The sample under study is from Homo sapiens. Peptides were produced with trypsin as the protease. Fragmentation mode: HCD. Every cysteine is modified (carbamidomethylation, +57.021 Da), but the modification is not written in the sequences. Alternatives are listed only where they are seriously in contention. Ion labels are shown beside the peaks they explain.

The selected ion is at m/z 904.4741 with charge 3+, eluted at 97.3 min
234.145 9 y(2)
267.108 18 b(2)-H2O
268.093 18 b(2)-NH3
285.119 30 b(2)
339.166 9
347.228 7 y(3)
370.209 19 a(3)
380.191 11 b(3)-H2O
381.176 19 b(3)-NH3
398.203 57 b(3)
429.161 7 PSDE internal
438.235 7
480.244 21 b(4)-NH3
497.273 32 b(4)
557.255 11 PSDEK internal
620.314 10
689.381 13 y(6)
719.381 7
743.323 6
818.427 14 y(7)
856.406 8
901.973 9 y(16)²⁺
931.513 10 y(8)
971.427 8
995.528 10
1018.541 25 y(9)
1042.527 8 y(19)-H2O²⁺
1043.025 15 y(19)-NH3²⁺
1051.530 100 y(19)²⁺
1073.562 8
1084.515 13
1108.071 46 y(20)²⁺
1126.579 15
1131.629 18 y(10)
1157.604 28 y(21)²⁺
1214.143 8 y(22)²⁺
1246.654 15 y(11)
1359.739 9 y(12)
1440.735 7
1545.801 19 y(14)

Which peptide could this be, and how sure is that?
[+42.0106]-QNIVLPSDEKGELDLSLENLDLSK (confidence 99%)

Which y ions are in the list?
y2, y3, y6, y7, y8, y9, y10, y11, y12, y14, y16, y19, y20, y21 and y22.

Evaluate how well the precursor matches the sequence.
Compared with the calculated m/z (904.4710), the error amounts to +3.4 ppm.

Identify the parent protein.
OTU domain-containing protein 4 (OTUD4, Q01804), residues 878 to 901.